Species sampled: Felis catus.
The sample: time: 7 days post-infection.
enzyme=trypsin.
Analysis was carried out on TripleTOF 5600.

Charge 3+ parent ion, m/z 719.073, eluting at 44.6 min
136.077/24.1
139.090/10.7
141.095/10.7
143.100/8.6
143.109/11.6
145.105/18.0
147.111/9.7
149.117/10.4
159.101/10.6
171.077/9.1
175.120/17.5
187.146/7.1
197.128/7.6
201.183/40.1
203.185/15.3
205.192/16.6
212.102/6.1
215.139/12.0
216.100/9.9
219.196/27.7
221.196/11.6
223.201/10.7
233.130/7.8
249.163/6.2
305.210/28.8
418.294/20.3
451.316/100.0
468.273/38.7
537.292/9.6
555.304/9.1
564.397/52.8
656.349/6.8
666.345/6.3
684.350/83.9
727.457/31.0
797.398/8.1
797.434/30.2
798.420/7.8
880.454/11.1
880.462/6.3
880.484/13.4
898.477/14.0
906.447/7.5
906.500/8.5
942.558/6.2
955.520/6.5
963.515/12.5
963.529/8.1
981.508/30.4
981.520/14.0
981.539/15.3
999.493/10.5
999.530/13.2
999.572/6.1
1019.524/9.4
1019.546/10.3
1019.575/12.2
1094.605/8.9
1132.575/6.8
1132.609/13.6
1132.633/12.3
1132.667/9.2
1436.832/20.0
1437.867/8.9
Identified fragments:
Imm-Y: 136.077
int LT-H2O: 197.128
int LT: 215.139
cleaved tag: 305.210
y1: 451.316
b1: 468.273
b2-H2O: 537.292
b2: 555.304
y2: 564.397
a3: 656.349
b3-H2O: 666.345
b3: 684.350
y3: 727.457
b4: 797.434
b5-H2O: 880.462
b5: 898.477
y5: 942.558
b6-H2O: 981.520
b6: 999.530
b7-H2O: 1094.605
Top candidate: (itraq8)-YSELTTLTSQYIK(itraq8) - almost certain
PTMs: an iTRAQ 8-plex tag on the N-terminus and an iTRAQ 8-plex tag on K13 | Matched intensity: 48% | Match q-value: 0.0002 | From protein: Plectin (PYGM, A0ABI7VTX6) | Position in protein: 1709-1721 | Order not fixed by the main ion series: L7-T8, S9-Q10